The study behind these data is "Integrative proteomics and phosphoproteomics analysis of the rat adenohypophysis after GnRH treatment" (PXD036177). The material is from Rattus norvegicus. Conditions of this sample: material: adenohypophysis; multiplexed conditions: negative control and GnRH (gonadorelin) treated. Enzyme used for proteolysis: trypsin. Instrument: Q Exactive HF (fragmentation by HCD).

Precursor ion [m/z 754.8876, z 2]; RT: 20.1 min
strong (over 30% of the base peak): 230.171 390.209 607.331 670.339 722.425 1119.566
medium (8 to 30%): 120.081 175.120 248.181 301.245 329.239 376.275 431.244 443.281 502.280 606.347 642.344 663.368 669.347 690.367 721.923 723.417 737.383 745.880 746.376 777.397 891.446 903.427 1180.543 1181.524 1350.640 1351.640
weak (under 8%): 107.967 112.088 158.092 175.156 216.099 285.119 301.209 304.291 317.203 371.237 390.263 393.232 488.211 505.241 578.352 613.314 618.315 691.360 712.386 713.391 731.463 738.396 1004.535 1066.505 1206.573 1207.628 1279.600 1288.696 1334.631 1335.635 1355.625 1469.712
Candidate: (tmt)-VNYGNNIDSQR (near certain)
Modifications: a TMT 6/10/11-plex tag on the N-terminus
Formula: C60[13C]4H102N19[15N]O22
Calculated monoisotopic mass: 1507.7582 Da
Precursor mass error: +1.6 ppm
Explained intensity: 47%
Backbone bonds with an ion: 10 of 10
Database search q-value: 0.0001
From protein: Beta-galactosidase (Glb1l2, A0A8I5Y144)
Organism: Rattus norvegicus
Precursor neutral mass: 1507.761 Da
Fragment matches: 175.120 -> y1, 390.209 -> y3, 505.241 -> y4, 618.315 -> y5, 903.427 -> y8, 1066.505 -> y9, 1180.543 -> y10, 329.239 -> b1, 443.281 -> b2, 606.347 -> b3, 663.368 -> b4, 777.397 -> b5, 891.446 -> b6, 1004.535 -> b7, 1119.566 -> b8, 1206.573 -> b9, 1334.631 -> b10, 158.092 -> y1-NH3, 488.211 -> y4-NH3, 301.245 -> a1, 578.352 -> a3, 745.880 -> parent-H2O²⁺, 746.376 -> parent-NH3²⁺, 112.088 -> immonium R-NH3, 230.171 -> cleaved tag, 1335.635 -> b10 iso1